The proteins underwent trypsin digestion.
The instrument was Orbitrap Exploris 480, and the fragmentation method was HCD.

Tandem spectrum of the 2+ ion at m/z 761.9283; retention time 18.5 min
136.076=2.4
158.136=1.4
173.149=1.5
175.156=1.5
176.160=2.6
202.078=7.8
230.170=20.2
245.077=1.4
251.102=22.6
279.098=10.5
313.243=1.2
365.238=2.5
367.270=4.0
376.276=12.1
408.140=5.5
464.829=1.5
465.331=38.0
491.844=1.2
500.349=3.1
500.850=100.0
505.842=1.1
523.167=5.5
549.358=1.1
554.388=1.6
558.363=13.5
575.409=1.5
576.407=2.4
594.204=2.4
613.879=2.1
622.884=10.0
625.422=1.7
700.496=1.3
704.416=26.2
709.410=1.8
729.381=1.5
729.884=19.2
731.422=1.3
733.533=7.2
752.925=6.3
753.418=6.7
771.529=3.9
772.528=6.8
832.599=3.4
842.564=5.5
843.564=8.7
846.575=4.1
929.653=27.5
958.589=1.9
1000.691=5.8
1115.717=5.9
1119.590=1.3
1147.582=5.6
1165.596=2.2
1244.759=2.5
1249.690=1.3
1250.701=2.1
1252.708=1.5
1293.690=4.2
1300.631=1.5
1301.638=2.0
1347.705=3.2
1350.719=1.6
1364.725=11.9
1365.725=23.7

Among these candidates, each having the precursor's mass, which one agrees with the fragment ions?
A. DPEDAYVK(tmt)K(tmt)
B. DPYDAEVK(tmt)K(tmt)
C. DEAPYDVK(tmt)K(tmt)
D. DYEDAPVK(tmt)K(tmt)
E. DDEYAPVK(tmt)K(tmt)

Answer: D

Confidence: 99%
Assigned peaks: y1 +K(tmt) 376.276 | y2 +K(tmt) 733.533 | y3 +V 832.599 | y4 +P 929.653 | y4++ 465.331 | y5 +A 1000.691 | y5++ 500.850 | y6 +D 1115.717 | y6++ 558.363 | y7 +E 1244.759 | y7++ 622.884 | y8++ +Y 704.416 | b2 +DY 279.098 | b3 +E 408.140 | b4 +D 523.167 | b5 +A 594.204 | b8 +PVK(tmt) 1147.582 | y6-H2O++ 549.358 | y7-H2O++ 613.879 | a2 251.102 | a8 1119.590 | p-H2O++ 752.925 | p-NH3++ 753.418 | int(ED) 245.077 | int(PVK(tmt)) 554.388 | int(APVK(tmt)) 625.422 | imm Y 136.076 | cleaved tag 230.170